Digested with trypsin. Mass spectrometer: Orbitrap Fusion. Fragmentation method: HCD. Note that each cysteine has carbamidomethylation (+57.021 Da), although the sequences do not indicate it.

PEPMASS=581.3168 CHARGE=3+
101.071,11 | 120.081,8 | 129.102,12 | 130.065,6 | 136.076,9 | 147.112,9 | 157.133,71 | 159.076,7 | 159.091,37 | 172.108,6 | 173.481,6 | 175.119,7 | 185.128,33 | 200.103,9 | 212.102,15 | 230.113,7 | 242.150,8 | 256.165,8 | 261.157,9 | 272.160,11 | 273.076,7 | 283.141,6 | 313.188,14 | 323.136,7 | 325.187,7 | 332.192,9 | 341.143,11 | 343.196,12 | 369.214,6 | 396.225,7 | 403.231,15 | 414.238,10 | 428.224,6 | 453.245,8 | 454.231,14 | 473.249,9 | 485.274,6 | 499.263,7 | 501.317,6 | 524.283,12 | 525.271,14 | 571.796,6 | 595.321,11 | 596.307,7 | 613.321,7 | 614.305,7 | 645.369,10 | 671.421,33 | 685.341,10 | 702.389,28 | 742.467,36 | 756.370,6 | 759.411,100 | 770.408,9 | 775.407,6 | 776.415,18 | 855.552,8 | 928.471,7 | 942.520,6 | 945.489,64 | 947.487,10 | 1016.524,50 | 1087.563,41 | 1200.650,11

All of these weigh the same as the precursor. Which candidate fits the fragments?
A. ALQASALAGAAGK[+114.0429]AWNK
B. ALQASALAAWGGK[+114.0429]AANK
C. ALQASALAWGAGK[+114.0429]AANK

B; ALQASALAAWGGK[+114.0429]AANK. For the b and y ions, the match counts are 7 for A, 14 for B and 11 for C.

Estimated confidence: 99%
Marked peaks: y1 = 147.112, y2 = 261.157, y3 = 332.192, y4 = 403.231, y5 = 645.369, y6 = 702.389, y7 = 759.411, y8 = 945.489, y8 2+ = 473.249, y9 = 1016.524, y10 = 1087.563, y11 = 1200.650, b2 = 185.128, b3 = 313.188, y1-H2O = 129.102, y8-NH3 = 928.471, y15-H2O 2+ = 770.408, b5-H2O = 453.245, b5-NH3 = 454.231, b6-H2O = 524.283, b6-NH3 = 525.271, a2 = 157.133, int(AS) = 159.076, int(QA-CO) = 172.108, int(QA) = 200.103, int(ASA-H2O) = 212.102, int(ASA) = 230.113, int(LQ) = 242.150, int(ALA) = 256.165, int(SAL) = 272.160, int(ASAL) = 343.196, int(GGK[+114.0429]A) = 428.224, int(K[+114.0429]AAN) = 499.263, Q immonium = 101.071, W immonium = 159.091